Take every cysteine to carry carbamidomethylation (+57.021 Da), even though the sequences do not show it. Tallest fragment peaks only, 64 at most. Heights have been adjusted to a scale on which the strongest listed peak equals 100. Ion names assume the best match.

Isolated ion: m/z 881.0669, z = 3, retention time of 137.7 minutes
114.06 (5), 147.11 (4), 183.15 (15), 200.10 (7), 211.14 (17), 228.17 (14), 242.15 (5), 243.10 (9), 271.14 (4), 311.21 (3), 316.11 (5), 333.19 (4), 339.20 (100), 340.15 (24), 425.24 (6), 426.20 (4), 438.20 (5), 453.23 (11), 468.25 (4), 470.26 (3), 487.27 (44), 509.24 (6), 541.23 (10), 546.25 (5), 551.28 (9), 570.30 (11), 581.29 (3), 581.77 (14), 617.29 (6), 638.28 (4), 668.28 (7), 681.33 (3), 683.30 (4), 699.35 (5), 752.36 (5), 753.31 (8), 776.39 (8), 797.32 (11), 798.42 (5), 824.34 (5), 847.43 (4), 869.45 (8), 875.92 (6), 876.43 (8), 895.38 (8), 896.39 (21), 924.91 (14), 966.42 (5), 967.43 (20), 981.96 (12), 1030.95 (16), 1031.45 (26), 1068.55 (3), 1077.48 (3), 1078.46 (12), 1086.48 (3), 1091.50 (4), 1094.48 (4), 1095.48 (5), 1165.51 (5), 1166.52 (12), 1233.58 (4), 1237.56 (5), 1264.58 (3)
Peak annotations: 114.06 b1, 147.11 y1, 183.15 PL-CO internal, 200.10 AQ internal, 211.14 PL internal, 242.15 LQ internal, 243.10 b2, 271.14 AAQ internal, 316.11 AED internal, 333.19 y2, 339.20 PLQ internal, 340.15 b3, 425.24 a4, 426.20 PGAAE internal, 438.20 QPDP internal, 453.23 b4, 468.25 EPLQ internal, 487.27 y4, 509.24 PDPGAA internal, 541.23 PGAAED internal, 551.28 PLQPD internal, 570.30 y5-H3PO4, 581.29 b5, 668.28 y5, 699.35 y6-H3PO4, 797.32 y6, 798.42 y7-H3PO4, 869.45 y8-H3PO4, 875.92 y18-H3PO4++, 876.43 y18-H3PO4++ isotope, 896.39 y7, 924.91 y18++, 967.43 y8, 981.96 y20-H3PO4++, 1030.95 y20++, 1031.45 y20++ isotope, 1068.55 y10-H3PO4, 1077.48 y9-H2O, 1078.46 y9-NH3, 1095.48 y9, 1166.52 y10, 1237.56 y11, 1264.58 y24++
Putative IDs:
1. (ac)-AEPLQPDPGAAEDAAAQAVET(ph)PGWK, 99%
Chemical formula: C112H170N29O43P; Explained intensity: 81%; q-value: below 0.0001; Organism: Homo sapiens; Neutral mass: 2640.179 Da; Order taken from the database: P6-D7, P8-A14, P22-G23

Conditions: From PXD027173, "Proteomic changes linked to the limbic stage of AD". Species: Homo sapiens. Recorded for this sample: material: brain tissue, entorhinal cortex; clinical group: Alzheimer's disease (Braak stage III-IV); extract: Fe(III)-IMAC phosphopeptide enrichment. Enzyme: trypsin. Instrument: Q Exactive HF; fragmentation: HCD.